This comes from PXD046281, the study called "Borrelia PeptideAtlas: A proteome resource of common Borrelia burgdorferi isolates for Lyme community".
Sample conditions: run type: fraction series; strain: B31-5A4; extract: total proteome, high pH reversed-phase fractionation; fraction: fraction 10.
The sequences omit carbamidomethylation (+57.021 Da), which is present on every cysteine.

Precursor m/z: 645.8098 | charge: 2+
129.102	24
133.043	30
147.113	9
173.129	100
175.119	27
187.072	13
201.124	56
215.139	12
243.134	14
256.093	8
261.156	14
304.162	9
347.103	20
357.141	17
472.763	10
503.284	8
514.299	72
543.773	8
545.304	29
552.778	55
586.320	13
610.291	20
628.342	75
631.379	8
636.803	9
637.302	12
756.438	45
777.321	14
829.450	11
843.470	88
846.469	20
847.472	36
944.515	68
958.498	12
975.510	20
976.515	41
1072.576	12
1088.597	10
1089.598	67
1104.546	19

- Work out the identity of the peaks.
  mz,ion
133.04,immonium C(cam)
175.12,y1
187.07,b2
215.14,internal-LE-CO
243.13,internal-LE
304.16,y2
347.10,b3
472.76,y8²⁺
514.30,y4
543.77,y9-H2O²⁺
552.78,y9²⁺
610.29,y10²⁺
628.34,y5
636.80,p-H2O²⁺
637.30,p-NH3²⁺
756.44,y6
777.32,b7
843.47,y7
944.52,y8
1104.55,y9

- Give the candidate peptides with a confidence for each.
  ADCTSKNPLER
Assignment confidence: 99%
Other possibilities: -